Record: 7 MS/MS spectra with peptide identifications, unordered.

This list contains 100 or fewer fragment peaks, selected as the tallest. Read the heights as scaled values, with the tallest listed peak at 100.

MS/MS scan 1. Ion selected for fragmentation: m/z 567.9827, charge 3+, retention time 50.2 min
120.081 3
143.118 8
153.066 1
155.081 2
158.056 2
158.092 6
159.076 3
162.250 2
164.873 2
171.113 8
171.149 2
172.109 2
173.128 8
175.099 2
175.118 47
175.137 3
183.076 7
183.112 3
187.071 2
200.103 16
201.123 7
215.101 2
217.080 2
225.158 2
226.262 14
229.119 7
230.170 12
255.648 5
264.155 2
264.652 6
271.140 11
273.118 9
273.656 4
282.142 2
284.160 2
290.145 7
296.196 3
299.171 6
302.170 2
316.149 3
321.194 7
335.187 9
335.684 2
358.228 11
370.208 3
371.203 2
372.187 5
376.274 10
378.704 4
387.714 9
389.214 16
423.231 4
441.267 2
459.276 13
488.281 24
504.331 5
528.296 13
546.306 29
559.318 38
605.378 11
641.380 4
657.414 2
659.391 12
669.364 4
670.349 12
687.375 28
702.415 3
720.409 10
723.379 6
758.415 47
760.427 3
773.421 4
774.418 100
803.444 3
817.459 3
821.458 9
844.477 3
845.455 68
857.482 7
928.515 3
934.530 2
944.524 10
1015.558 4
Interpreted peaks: 175.12 y1 +R, 290.15 y2 +D, 389.21 y3 +V, 488.28 y4 +V, 559.32 y5 +A, 687.38 y6 +Q, 758.42 y7 +A, 857.48 y8 +V, 928.52 y9 +A, 358.23 b1 +[TMT6plex]-Q, 459.28 b2 +T, 546.31 b3 +S, 659.39 b4 +L, 774.42 b5 +D, 845.46 b6 +A, 944.52 b7 +V, 1015.56 b8 +A, 158.09 y1-NH3, 273.12 y2-NH3, 371.20 y3-H2O, 372.19 y3-NH3, 669.36 y6-H2O, 670.35 y6-NH3, 335.19 y6-H2O++, 441.27 b2-H2O, 528.30 b3-H2O, 641.38 b4-H2O, 817.46 a6, 143.12 internal AV-CO, 159.08 internal DA-CO, 171.11 internal AV, 172.11 internal AQ-CO, 173.13 internal SL-CO, 183.11 internal SL-H2O, 187.07 internal DA, 200.10 internal AQ, 201.12 internal SL, 215.10 internal VD, 229.12 internal LD, 271.14 internal AQA, 284.16 internal TSL-H2O, 299.17 internal VAQ, 302.17 internal TSL, 316.15 internal SLD, 370.21 internal AVAQ, 230.17 tag ion
First choice: [TMT6plex]-QTSLDAVAQAVVDR
Certainty: firm, 99%
Formula: C69[13C]4H125N20[15N]O25; Mass error: +0.2 ppm; Backbone bonds with an ion: 13 of 13

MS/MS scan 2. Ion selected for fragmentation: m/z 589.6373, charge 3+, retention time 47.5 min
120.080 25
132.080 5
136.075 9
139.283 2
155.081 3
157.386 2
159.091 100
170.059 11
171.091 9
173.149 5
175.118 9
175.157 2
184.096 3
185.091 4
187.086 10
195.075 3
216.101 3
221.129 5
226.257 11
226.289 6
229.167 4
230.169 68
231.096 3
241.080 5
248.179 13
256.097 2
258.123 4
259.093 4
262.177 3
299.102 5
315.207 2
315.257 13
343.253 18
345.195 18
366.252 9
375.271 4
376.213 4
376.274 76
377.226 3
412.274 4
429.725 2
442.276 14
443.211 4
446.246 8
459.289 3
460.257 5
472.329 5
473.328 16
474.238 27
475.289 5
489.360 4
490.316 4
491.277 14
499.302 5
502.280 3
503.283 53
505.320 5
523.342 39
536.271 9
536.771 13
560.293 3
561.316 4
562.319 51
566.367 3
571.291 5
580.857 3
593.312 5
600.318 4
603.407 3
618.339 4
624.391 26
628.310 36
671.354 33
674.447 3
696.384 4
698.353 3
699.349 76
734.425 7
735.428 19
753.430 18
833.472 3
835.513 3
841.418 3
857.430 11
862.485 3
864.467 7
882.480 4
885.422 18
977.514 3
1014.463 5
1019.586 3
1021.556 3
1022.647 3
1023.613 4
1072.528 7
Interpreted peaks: 376.27 y1 +K[TMT6plex], 523.34 y2 +F, 262.18 y2++, 624.39 y3 +T, 753.43 y4 +E, 377.23 y4++, 882.48 y5 +E, 345.20 b1 +[TMT6plex]-D, 474.24 b2 +E, 571.29 b3 +P, 628.31 b4 +G, 699.35 b5 +A, 885.42 b6 +W, 1014.46 b7 +E, 735.43 y4-H2O, 864.47 y5-H2O, 446.25 a2, 600.32 a4, 671.35 a5, 857.43 a6, 155.08 internal PG, 231.10 internal ET, 241.08 internal EE-H2O, 258.12 internal AW, 259.09 internal EE, 120.08 imm F, 159.09 imm W, 230.17 tag ion
First choice: [TMT6plex]-DEPGAWEETFK[TMT6plex]
Certainty: firm, 99%
Formula: C75[13C]8H121N15[15N]2O25; Mass error: -1.6 ppm; Backbone bonds with an ion: 10 of 10

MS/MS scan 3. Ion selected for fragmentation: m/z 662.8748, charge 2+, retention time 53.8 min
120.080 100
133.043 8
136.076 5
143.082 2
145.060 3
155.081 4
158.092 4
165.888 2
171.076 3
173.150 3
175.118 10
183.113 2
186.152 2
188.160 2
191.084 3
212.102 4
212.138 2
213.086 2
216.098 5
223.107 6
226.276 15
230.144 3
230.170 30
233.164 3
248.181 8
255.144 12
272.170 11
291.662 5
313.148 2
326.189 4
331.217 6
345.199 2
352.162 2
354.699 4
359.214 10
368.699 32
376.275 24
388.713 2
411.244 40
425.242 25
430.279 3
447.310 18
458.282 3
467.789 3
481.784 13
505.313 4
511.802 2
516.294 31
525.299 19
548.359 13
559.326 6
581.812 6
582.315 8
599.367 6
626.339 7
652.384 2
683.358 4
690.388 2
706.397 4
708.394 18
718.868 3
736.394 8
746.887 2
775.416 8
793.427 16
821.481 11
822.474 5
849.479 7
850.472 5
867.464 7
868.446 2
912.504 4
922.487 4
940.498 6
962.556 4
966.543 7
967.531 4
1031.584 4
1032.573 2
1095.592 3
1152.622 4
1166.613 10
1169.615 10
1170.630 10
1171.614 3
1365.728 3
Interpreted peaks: 175.12 y1 +R, 272.17 y2 +P, 867.46 y7, 966.54 y8 +V, 359.21 b1 +[TMT6plex]-E, 458.28 b2 +V, 559.33 b3 +T, 706.40 b4 +F, 793.43 b5 +S, 940.50 b6 +F, 158.09 y1-NH3, 255.14 y2-NH3, 425.24 y7-H2O++, 775.42 b5-H2O, 922.49 b6-H2O, 331.22 a1, 430.28 a2, 912.50 a6, 120.08 imm F, 230.17 tag ion
First choice: [TMT6plex]-EVTFSFIPR
Certainty: firm, 99%
Formula: C60[13C]4H98N13[15N]O16; Mass error: -3.0 ppm; Backbone bonds with an ion: 8 of 8

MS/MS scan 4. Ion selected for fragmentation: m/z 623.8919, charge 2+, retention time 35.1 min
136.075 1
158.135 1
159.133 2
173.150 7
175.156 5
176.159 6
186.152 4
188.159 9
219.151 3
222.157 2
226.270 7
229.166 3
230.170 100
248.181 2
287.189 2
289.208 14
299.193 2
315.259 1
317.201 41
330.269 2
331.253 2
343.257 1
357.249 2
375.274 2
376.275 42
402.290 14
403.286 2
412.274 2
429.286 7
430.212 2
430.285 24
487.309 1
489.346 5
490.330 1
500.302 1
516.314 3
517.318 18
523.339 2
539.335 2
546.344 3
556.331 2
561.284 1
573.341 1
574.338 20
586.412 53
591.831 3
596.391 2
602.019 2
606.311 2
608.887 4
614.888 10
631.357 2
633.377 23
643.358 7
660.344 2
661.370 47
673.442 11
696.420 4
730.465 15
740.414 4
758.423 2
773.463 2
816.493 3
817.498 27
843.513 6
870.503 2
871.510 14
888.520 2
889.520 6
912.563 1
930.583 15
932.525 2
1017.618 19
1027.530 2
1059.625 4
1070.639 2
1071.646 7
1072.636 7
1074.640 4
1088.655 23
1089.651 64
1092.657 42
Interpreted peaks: 376.28 y1 +K[TMT6plex], 586.41 y3 +PL, 673.44 y4 +S, 730.47 y5 +G, 817.50 y6 +S, 930.58 y7 +L, 317.20 b1 +[TMT6plex]-S, 430.29 b2 +L, 517.32 b3 +S, 574.34 b4 +G, 661.37 b5 +S, 758.42 b6 +P, 871.51 b7 +L, 912.56 y7-H2O, 412.27 b2-H2O, 556.33 b4-H2O, 643.36 b5-H2O, 740.41 b6-H2O, 289.21 a1, 402.29 a2, 546.34 a4, 633.38 a5, 843.51 a7, 614.89 precursor-H2O++, 230.17 tag ion
First choice: [TMT6plex]-SLSGSPLK[TMT6plex]
Certainty: firm, 99%
Formula: C50[13C]8H101N11[15N]2O16; Mass error: -0.5 ppm; Backbone bonds with an ion: 7 of 7

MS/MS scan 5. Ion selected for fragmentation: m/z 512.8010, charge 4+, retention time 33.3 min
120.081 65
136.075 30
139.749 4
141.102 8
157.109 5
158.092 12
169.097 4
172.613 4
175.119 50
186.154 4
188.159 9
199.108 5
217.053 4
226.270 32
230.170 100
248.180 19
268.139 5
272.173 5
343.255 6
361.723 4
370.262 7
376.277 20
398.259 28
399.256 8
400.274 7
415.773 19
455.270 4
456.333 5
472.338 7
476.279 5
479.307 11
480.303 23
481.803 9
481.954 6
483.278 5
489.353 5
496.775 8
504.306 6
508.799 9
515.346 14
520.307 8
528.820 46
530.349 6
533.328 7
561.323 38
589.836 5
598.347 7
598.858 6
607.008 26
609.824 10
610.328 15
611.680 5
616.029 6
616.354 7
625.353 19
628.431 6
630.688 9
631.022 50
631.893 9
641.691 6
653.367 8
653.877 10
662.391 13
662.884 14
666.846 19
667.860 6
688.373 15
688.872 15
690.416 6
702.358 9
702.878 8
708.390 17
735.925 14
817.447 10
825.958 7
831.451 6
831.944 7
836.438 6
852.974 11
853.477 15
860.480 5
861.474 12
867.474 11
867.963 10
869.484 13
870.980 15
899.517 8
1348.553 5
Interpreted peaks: 175.12 y1 +R, 415.77 y5++, 480.30 y6++ +E, 528.82 y7++ +P, 825.96 y11++, 861.47 y12++ +A, 398.26 b2 +[TMT6plex]-PA, 561.32 b3 +Y, 708.39 b4 +F, 836.44 b5 +Q, 496.78 b6++ +R, 609.82 b8++ +PE, 666.85 b9++ +N, 702.36 b10++ +A, 625.35 b12+++ +LK[TMT6plex], 157.11 y1-H2O, 158.09 y1-NH3, 515.35 y2-NH3, 628.43 y3-NH3, 520.31 y7-NH3++, 598.35 y8-NH3++, 662.39 y9-NH3++, 735.93 y10-NH3++, 817.45 y11-NH3++, 852.97 y12-NH3++, 370.26 a2, 533.33 a3, 120.08 imm F, 136.08 imm Y, 230.17 tag ion, 610.33 b8++ isotope, 853.48 y12-NH3++ isotope
First choice: [TMT6plex]-PAYFQRPENALK[TMT6plex]R
Certainty: firm, 99%
Formula: C88[13C]8H152N24[15N]2O23; Mass error: +0.8 ppm; Backbone bonds with an ion: 11 of 12

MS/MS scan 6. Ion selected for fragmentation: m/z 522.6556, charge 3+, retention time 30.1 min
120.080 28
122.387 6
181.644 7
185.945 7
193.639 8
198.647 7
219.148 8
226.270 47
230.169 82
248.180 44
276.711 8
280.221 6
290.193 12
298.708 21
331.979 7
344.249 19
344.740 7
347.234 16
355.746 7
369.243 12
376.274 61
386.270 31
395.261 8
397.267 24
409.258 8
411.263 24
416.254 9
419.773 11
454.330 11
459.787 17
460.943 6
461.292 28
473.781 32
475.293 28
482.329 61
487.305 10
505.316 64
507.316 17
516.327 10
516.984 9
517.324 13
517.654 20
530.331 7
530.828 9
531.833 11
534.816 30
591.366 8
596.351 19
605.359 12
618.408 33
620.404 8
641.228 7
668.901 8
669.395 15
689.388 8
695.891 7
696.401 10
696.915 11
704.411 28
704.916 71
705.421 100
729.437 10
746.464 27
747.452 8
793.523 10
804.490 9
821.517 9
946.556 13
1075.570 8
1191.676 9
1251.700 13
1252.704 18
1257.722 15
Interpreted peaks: 376.27 y1 +K[TMT6plex], 507.32 y2 +M, 620.40 y3 +I, 344.74 b2++ +[TMT6plex]-K[TMT6plex]T, 409.26 b3++ +E, 946.56 b4 +E, 473.78 b4++, 530.33 b5++ +I, 516.98 precursor-NH3+++, 230.17 tag ion, 530.83 b5++ isotope
First choice: [TMT6plex]-K[TMT6plex]TEEIMK[TMT6plex]
Certainty: good, 90%
Formula: C61[13C]12H127N12[15N]3O19S; Mass error: -1.1 ppm; Backbone bonds with an ion: 5 of 6

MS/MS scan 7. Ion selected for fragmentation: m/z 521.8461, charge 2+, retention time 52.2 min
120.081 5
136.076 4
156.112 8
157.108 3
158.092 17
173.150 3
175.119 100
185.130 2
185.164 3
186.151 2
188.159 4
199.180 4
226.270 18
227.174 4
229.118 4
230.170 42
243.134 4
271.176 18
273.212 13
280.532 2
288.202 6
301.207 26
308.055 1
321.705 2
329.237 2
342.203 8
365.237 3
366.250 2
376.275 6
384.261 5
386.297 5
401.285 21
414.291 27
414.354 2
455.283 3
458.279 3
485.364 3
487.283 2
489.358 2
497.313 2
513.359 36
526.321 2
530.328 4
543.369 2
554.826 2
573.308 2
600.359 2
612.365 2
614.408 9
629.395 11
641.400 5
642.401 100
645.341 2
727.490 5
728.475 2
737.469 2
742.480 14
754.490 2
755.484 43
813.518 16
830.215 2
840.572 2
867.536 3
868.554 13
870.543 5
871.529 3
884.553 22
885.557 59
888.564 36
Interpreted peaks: 175.12 y1 +R, 288.20 y2 +L, 401.29 y3 +L, 530.33 y4 +E, 629.40 y5 +V, 742.48 y6 +L, 301.21 b1 +[TMT6plex]-A, 414.29 b2 +L, 513.36 b3 +V, 642.40 b4 +E, 755.48 b5 +L, 157.11 y1-H2O, 158.09 y1-NH3, 271.18 y2-NH3, 384.26 y3-NH3, 612.37 y5-NH3, 737.47 b5-H2O, 273.21 a1, 386.30 a2, 485.36 a3, 614.41 a4, 727.49 a5, 199.18 internal LL-CO, 227.17 internal LL, 229.12 internal VE, 243.13 internal EL, 342.20 internal LVE, 455.28 internal LVEL, 230.17 tag ion
First choice: [TMT6plex]-ALVELLR
Certainty: firm, 99%
Formula: C45[13C]4H88N11[15N]O12; Mass error: +2.6 ppm; Backbone bonds with an ion: 6 of 6

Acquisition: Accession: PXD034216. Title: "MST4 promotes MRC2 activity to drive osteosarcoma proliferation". The sample was taken from Homo sapiens. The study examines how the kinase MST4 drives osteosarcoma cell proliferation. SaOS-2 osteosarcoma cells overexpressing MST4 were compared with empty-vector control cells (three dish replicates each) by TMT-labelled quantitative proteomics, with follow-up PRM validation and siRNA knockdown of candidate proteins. Conditions of this sample: strain: SaOS-2; material: osteosarcoma cells; tmt mix: MST4 overexpression and empty vector control, three replicates each. The proteins had been digested by trypsin. Instrument: Orbitrap Fusion (fragmentation by HCD).